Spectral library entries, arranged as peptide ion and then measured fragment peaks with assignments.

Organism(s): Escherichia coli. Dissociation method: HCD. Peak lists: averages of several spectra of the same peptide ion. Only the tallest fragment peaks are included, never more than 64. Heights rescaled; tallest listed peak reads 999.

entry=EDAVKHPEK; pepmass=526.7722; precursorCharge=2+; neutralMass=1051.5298
129.103   889 "y1-H2O"
130.087   301 "y1-NH3"
136.076   50
143.118   139
147.113   487 "y1"
159.077   47 "int. DA-CO"
175.120   81
181.061   114
187.072   43 "int. DA"
187.144   44
199.072   222
199.107   193 "int. PE-CO"
217.083   124 "a2"
218.016   70
218.040   42
227.066   191 "b2-H2O"
227.103   336 "int. PE"
228.171   51 "int. VK"
231.124   743
235.120   181 "int. HP"
240.135   99
245.077   350 "b2"
245.113   56
258.145   182 "y2-H2O"
266.162   86 "int. KH"
270.108   77
276.155   195 "y2"
288.202   53
298.104   121 "b3-H2O"
316.114   284 "b3"
337.188   56
346.151   104 "int. HPE-H2O"
347.219   49
351.165   39
355.198   114 "y3-H2O"
364.162   75 "int. HPE"
365.231   46 "int. VKH"
369.177   105
373.208   999 "y3"
387.187   42 "a4"
404.737   144 "y7++"
415.184   45 "b4"
418.257   172
430.718   89
436.267   51 "int. AVKH"
444.714   47 "b8-H2O++"
453.720   60 "b8++"
462.251   125 "y8++"
474.246   49
492.257   282 "y4-H2O"
508.762   40
510.268   256 "y4"
517.768   243 "p-H2O++"
533.283   87
620.353   47 "y5-H2O"
634.330   43
636.343   39
638.363   292 "y5"
644.317   425
662.328   368 "b6-H2O"
737.431   132 "y6"
808.470   117 "y7"
888.414   55 "b8-H2O"
923.494   46 "y8"
Assignment confidence: 99%

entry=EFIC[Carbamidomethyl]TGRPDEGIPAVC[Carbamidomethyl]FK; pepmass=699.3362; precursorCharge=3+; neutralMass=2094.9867
147.113   157 "y1"
159.092   141
169.097   158 "int. PA"
175.119   64
186.091   59
214.118   45
228.134   56
231.113   301
233.165   65
235.144   81
242.150   38
249.123   799 "a2"
259.108   154 "b2-H2O"
260.107   43 "int. VC[Carbamidomethyl]"
274.122   46 "int. IC[Carbamidomethyl]"
277.118   432 "b2"
280.111   69 "int. C[Carbamidomethyl]F-CO"
294.181   205 "y2"
301.787   196
308.106   48 "int. C[Carbamidomethyl]F"
337.187   60
342.177   84
344.197   64
356.192   61
361.188   357 "y6++"
372.191   80 "b3-H2O"
400.201   43
428.196   116 "int. PAVC[Carbamidomethyl]"
437.184   53 "y3-NH3"
438.235   58
454.211   408 "y3"
475.208   47 "int. C[Carbamidomethyl]TGR"
527.259   34
547.270   42
553.280   200 "y4"
575.264   54 "int. PAVC[Carbamidomethyl]F"
624.317   173 "y5"
687.287   67
713.323   49
721.370   999 "y6"
725.359   38
773.887   219 "y14++"
798.410   44
800.377   43
826.405   67
846.392   64 "b7-H2O"
853.903   443 "y15++"
873.350   103
910.444   206 "y16++"
958.440   90
987.439   100
1020.518   46 "y9"
1058.471   35 "b9-H2O"
1071.525   47
1099.519   102
1154.526   43
1232.592   55 "y11"
1244.536   250 "b11-H2O"
1254.593   41
1262.548   105 "b11"
1329.626   70
1347.635   49 "a12"
1357.619   57 "b12-H2O"
1375.630   37 "b12"
Assignment confidence: 99%